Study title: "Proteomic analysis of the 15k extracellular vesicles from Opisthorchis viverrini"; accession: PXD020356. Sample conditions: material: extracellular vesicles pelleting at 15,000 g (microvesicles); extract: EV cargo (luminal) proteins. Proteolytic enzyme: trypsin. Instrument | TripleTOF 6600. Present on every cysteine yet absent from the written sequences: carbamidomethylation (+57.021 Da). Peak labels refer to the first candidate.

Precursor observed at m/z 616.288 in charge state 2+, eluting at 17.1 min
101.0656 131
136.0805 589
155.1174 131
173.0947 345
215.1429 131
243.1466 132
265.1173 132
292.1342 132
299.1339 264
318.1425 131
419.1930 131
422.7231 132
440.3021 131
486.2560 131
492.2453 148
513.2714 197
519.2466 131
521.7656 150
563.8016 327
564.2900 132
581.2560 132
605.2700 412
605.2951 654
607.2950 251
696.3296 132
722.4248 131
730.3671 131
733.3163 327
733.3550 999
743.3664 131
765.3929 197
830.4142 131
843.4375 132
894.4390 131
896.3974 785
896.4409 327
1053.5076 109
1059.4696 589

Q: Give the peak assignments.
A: b2 173.0947, b3-H2O 318.1425, y3 419.1930, y5 605.2951, precursor-H2O²⁺ 607.2950, y6 733.3550, y8 1059.4696

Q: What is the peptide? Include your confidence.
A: {"ATYYQSVEDR": 0.90}

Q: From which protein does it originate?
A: Succinate dehydrogenase [ubiquinone] iron-sulfur subunit, mitochondrial (T265_01077, A0A075AJ94), residues 160 to 169 (not unique: other genes encoding it, 1).

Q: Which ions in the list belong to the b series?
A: b2.

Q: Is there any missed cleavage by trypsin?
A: Missed sites: 0.

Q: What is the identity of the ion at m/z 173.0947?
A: Peak at m/z 173.0947, assigned b2: the first 2 residues (AT), charge 1+.